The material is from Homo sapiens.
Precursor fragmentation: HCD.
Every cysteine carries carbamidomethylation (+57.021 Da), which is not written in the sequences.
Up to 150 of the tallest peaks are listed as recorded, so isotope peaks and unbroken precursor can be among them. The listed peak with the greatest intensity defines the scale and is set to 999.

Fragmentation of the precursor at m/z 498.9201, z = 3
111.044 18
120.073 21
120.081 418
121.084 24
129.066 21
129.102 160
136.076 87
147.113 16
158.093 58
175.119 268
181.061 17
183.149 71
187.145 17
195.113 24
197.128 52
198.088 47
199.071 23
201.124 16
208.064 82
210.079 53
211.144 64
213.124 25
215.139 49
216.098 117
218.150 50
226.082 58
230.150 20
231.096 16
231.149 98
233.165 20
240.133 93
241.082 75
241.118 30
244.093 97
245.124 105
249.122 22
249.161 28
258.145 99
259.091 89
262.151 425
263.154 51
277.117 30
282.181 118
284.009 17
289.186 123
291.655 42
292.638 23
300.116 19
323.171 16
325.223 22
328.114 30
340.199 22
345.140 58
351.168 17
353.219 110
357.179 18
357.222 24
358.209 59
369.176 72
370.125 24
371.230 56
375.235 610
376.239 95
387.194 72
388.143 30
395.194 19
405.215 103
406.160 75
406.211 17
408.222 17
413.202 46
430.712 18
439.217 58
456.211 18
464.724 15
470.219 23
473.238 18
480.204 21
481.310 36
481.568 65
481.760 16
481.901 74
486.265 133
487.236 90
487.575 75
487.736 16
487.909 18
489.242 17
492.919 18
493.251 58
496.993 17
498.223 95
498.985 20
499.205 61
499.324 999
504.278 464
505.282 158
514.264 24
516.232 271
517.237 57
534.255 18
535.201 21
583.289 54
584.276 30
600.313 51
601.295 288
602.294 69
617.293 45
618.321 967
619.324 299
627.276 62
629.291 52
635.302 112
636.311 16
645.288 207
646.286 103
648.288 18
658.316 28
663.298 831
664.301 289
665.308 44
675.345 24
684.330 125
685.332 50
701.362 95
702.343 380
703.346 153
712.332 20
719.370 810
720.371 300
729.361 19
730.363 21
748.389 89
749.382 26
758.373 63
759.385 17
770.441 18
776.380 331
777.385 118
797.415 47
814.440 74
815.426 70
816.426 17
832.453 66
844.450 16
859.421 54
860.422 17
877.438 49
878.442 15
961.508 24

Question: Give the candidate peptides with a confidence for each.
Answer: KEEEFLTNELSR (99%)

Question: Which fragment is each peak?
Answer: 175.12 y1, 262.15 y2, 375.24 y3, 504.28 y4, 618.32 y5, 719.37 y6, 832.45 y7, 258.15 b2, 516.23 b4, 663.30 b5, 776.38 b6, 877.44 b7, 439.22 b7++, 158.09 y1-NH3, 245.12 y2-NH3, 357.22 y3-H2O, 358.21 y3-NH3, 486.27 y4-H2O, 600.31 y5-H2O, 601.30 y5-NH3, 701.36 y6-H2O, 702.34 y6-NH3, 814.44 y7-H2O, 815.43 y7-NH3, 961.51 y8-H2O, 240.13 b2-H2O, 241.12 b2-NH3, 369.18 b3-H2O, 645.29 b5-H2O, 758.37 b6-H2O, 859.42 b7-H2O, 487.24 b8-H2O++, 230.15 a2, 635.30 a5, 748.39 a6, 492.92 precursor-H2O+++, 187.15 int LT-CO, 197.13 int LT-H2O, 198.09 int TN-H2O, 201.12 int LS, 215.14 int LT, 216.10 int TN, 226.08 int NE-H2O, 231.10 int EE-CO, 241.08 int EE-H2O, 244.09 int NE, 249.12 int EF-CO, 259.09 int EE, 277.12 int EF, 345.14 int TNE, 357.18 int NEL, 406.16 int EEF, 535.20 int EEEF, 120.08 imm F, 121.08 imm F M+1, 263.15 y2 M+1, 376.24 y3 M+1, 487.74 b8-H2O++ M+1, 505.28 y4 M+1, 517.24 b4 M+1, 602.29 y5-NH3 M+1, 619.32 y5 M+1, 636.31 a5 M+1, 646.29 b5-H2O M+1, 664.30 b5 M+1, 665.31 b5 M+2, 703.35 y6-NH3 M+1, 720.37 y6 M+1, 777.39 b6 M+1, 816.43 y7-NH3 M+1, 860.42 b7-H2O M+1, 878.44 b7 M+1